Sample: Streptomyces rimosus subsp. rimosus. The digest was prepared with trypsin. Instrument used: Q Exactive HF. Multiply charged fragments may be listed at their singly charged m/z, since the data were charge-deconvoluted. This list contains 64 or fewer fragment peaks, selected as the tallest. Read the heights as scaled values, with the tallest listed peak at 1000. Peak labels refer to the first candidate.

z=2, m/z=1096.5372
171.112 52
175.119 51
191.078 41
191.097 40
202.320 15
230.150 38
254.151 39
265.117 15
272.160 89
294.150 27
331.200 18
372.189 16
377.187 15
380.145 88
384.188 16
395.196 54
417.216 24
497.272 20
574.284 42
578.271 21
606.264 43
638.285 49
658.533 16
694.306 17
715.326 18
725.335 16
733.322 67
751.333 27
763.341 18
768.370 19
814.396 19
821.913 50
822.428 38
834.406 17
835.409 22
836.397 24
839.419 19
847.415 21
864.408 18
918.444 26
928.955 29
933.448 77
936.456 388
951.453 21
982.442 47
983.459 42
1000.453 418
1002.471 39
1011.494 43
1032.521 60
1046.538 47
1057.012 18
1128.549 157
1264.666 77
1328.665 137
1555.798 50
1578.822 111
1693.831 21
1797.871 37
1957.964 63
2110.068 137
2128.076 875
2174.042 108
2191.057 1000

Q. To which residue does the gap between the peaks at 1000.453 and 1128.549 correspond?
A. The step is 128.096; lysine (K) has residue mass 128.095 and matches it.

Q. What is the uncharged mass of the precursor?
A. Neutral mass = 2 × (m/z − 1.00728) = 2191.060 Da.

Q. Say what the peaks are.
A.
mz,ion
294.15,y2 +M(ox)K
395.20,y3 +T
638.29,y5 +NE
1000.45,y9
1128.55,y10 +K
1328.67,y12 +SL
1555.80,y15 +GGI
821.91,y16 2+ +S
1011.49,y19 2+ +TYD
171.11,b2 +GI
272.16,b3 +T
694.31,b7
751.33,b8 +G
864.41,b9 +I
951.45,b10 +S
1797.87,b18
230.15,y2-CH4SO
331.20,y3-CH4SO
377.19,y3-H2O
574.28,y5-CH4SO
768.37,y7-CH4SO
936.46,y9-CH4SO
982.44,y9-H2O
1264.67,y12-CH4SO
1578.82,y16-CH4SO
1957.96,y19-CH4SO
1002.47,y19-H2O 2+
254.15,b3-H2O
417.22,b4-H2O
733.32,b8-H2O
933.45,b10-H2O
380.15,internal TYD
606.26,internal PAGHNE

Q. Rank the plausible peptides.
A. GITYDSGGISLKPAGHNETM(ox)K (99%)

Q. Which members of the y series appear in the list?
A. y2, y3, y5, y9, y10, y12, y15, y16 and y19.